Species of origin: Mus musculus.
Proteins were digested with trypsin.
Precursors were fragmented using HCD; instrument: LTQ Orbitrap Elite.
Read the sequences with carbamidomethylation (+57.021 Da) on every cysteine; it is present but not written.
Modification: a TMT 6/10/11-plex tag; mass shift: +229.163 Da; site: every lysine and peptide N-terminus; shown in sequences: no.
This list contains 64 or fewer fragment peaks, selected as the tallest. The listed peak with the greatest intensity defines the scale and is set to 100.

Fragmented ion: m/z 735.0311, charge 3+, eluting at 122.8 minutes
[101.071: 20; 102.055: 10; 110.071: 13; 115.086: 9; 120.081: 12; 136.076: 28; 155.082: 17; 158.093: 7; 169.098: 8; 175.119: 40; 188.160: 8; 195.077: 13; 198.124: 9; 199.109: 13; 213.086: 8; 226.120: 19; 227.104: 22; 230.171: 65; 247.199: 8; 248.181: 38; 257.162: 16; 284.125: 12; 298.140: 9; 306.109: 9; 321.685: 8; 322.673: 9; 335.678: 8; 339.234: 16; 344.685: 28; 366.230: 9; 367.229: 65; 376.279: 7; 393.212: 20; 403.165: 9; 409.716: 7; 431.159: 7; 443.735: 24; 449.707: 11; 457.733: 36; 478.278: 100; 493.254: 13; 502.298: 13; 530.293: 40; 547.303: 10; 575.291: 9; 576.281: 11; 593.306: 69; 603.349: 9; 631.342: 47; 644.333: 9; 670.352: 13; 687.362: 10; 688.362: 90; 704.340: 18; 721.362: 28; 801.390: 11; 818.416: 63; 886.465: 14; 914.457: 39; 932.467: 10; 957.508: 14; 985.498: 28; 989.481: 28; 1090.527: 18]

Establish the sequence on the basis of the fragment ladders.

Precursor at m/z 735.0311 and 3+, hence neutral mass 2202.071 Da.

y ions read from the C-terminal end; the starting point is water plus a proton (19.018):
y1 175.119: +156.101 = R
y? 478.278: +303.159 = a gap that could be F + R
y? 593.306: +115.028 = perhaps D
y? 721.362: +128.056 = Q
y? 818.416: +97.054 = P
y? 932.467: +114.051 = N
y? 989.481: +57.014 = G
y? 1090.527: +101.046 = T
Difference between MH+ and the last y ion: 1112.55 = a stretch of undetermined residues

b ladder (N-terminus first), start = proton (1.007):
b1 367.229: +366.222 = H with the terminal +229.16
b2 530.293: +163.064 = Y
b3 631.342: +101.049 = T
b4 688.362: +57.020 = G
b6 914.457: +226.095 = a gap that could be E + P
b7 985.498: +71.041 = A

The complement of y 1090.527 lies 128.06 from b 985.498: Q

These singly charged ions give only part of the sequence: HYTG{226.095}AQTGNPQ{115.028}{303.159}R.

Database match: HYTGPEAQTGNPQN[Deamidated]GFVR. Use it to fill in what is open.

226.095: PE, 226.095 by calculation
115.028: N[Deamidated], 115.027 by calculation
303.159: GFV, 303.158 by calculation
The whole peptide comes to 2202.066 Da, against 2202.071 measured.

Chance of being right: 99%
Annotation: 101.071 Imm-Q, 102.055 Imm-E, 110.071 Imm-H, 120.081 Imm-F, 136.076 Imm-Y, 155.082 GP internal, 158.093 y1-NH3, 175.119 y1, 198.124 PQ-CO internal, 199.109 PE-CO internal, 226.120 PQ internal, 227.104 PE internal, 230.171 intact tag, 257.162 y2-NH3, 284.125 GPE internal, 298.140 PEA internal, 335.678 b4-H2O²⁺, 339.234 a1, 344.685 b4²⁺, 367.229 b1, 393.212 b5²⁺, 409.716 y7²⁺, 457.733 b6²⁺, 478.278 y4, 493.254 b7²⁺, 502.298 a2, 530.293 b2, 576.281 y5-NH3, 593.306 y5, 603.349 a3, 631.342 b3, 670.352 b4-H2O, 688.362 b4, 704.340 y6-NH3, 721.362 y6, 801.390 y7-NH3, 818.416 y7, 886.465 a6, 914.457 b6, 932.467 y8, 985.498 b7, 989.481 y9, 1090.527 y10